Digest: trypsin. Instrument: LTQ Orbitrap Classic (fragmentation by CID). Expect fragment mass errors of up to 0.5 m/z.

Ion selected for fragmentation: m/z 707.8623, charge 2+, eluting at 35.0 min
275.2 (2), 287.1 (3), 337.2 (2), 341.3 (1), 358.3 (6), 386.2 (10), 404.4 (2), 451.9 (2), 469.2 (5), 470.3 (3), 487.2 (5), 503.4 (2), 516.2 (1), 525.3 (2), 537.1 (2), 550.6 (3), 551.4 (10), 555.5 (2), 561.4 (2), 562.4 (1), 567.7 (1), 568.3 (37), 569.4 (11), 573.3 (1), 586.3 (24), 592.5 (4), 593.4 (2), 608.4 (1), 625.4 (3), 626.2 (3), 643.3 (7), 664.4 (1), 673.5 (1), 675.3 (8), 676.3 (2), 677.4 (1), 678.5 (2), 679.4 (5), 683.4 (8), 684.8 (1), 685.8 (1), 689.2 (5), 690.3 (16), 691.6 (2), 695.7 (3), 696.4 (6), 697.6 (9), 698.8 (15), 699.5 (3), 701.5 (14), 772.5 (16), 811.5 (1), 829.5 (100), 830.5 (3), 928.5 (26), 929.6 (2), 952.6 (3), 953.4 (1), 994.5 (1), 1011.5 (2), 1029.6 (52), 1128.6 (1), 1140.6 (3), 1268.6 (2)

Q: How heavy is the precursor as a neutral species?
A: By the relation M = (m/z − 1.00728) × 2, M is 1413.710 Da.

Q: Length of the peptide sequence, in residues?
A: It has 15 residues.

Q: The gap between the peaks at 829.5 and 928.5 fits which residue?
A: The interval measures 99.0 and matches valine (V), residue mass 99.1.

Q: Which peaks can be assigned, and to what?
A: y3 (275.2) | y4 (404.4) | y7 (701.5) | y8 (772.5) | y9 (829.5) | y10 (928.5) | y11 (1029.6) | b3 (287.1) | b4 (386.2) | b5 (487.2) | b6 (586.3) | b7 (643.3) | b11 (1011.5) | b12 (1140.6) | b14 (1268.6) | y7-H2O (683.4) | b5-H2O (469.2) | b6-H2O (568.3) | b7-H2O (625.4) | b8-H2O (696.4) | a4 (358.3) | p-H2O²⁺ (698.8) | b6-H2O 13C (569.4) | y9 13C (830.5) | y10 13C (929.6)

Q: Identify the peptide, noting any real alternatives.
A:
#1 DGNVTVGAPTVEGAK, 99%

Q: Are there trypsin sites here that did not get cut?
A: None were missed.